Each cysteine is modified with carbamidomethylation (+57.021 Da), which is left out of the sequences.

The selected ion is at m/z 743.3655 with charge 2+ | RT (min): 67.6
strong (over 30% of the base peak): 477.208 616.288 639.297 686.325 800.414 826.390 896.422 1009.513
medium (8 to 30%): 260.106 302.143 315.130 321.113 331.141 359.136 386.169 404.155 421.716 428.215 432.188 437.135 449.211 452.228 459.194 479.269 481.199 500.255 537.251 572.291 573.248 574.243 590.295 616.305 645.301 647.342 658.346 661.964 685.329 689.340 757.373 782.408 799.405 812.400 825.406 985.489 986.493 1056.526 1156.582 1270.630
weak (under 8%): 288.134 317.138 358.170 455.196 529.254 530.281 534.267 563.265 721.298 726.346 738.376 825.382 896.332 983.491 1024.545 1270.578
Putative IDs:
1) TNNFLASVCFANK (confidence 99%)
Modifications: only the fixed ones
Calculated mass: 1484.7082 Da
Error: +5.5 ppm
Matched intensity: 35%
Backbone bonds with an ion: 7 of 12
Neutral mass: 1484.716 Da
Order taken from the database: T1-N2, S7-V8, F10-K13
Matched peaks:
m/z 302.14: a3+
m/z 449.21: a4+
m/z 459.19: b4-H2O+
m/z 477.21: b4+
m/z 479.27: y4+
m/z 572.29: b5-H2O+
m/z 590.30: b5+
m/z 639.30: y5+
m/z 825.38: y7+
m/z 896.42: y8+
m/z 1009.51: y9+
m/z 1156.58: y10+
m/z 1270.63: y11+
Likely also present: IGEQAWIAYYNR, charge 2, m/z 742.37; its peaks: b4+ 428.22, y3+ 452.23, b6+ 685.33, y5+ 686.33, y6+ 799.41, y7+ 985.49, y8+ 1056.53

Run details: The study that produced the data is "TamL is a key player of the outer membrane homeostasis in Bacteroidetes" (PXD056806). Sample origin: Flavobacterium johnsoniae. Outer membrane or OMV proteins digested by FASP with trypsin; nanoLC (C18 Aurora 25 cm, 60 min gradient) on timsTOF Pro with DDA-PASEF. Sample conditions: medium: CYE medium. Digestion protease: trypsin. Spectra from timsTOF Pro.